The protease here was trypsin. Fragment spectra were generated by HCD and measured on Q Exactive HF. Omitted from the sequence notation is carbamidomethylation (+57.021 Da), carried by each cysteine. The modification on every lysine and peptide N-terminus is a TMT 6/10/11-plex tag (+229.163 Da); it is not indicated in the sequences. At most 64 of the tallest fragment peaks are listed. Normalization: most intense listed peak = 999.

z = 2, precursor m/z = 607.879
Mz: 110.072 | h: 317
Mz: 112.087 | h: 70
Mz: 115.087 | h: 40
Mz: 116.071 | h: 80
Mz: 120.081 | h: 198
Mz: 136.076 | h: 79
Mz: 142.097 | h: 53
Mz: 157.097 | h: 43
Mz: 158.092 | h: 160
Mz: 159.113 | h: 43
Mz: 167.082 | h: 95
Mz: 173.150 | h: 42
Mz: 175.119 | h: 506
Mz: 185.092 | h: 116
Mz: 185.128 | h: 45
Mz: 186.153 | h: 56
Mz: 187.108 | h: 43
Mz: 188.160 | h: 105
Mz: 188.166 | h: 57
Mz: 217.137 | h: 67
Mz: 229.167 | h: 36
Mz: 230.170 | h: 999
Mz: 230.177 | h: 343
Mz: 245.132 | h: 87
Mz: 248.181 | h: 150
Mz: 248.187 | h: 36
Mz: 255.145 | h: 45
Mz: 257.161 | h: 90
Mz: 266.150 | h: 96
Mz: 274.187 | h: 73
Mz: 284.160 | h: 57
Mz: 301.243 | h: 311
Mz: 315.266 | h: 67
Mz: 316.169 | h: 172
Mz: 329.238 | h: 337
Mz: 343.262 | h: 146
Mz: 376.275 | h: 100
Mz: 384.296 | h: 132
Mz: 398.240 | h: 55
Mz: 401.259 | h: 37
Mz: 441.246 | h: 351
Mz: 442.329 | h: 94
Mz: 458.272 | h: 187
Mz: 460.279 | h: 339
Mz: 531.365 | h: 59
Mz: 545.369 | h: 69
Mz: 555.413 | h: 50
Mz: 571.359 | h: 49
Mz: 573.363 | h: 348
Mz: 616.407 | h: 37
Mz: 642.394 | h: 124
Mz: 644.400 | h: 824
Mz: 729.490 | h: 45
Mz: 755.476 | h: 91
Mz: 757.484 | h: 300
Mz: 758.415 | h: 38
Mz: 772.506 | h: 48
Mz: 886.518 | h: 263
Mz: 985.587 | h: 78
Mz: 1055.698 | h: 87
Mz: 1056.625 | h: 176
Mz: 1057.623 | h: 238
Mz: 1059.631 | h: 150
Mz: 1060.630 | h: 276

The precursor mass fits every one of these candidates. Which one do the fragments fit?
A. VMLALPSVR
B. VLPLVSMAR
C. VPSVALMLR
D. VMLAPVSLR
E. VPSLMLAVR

The answer is VMLALPSVR, option A. For the b and y ions, the match counts are 12 for A, 4 for B, 3 for C, 9 for D and 4 for E.

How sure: 99%
Identified fragments:
112.087: immonium R-NH3
157.097: internal-PS-CO
158.092: y1-NH3+
159.113: internal-SV-CO
167.082: internal-PS-H2O
175.119: y1+
185.092: internal-PS
185.128: internal-LA
187.108: internal-SV
217.137: internal-ML-CO
230.170: whole tag
245.132: internal-ML
257.161: y2-NH3+
266.150: internal-PSV-H2O
274.187: y2+
284.160: internal-PSV
301.243: a1+
316.169: internal-MLA
329.238: b1+
441.246: y4-NH3+
458.272: y4+
460.279: b2+
545.369: a3+
571.359: y5+
573.363: b3+
616.407: a4+
642.394: y6+
644.400: b4+
729.490: a5+
755.476: y7+
757.484: b5+
886.518: y8+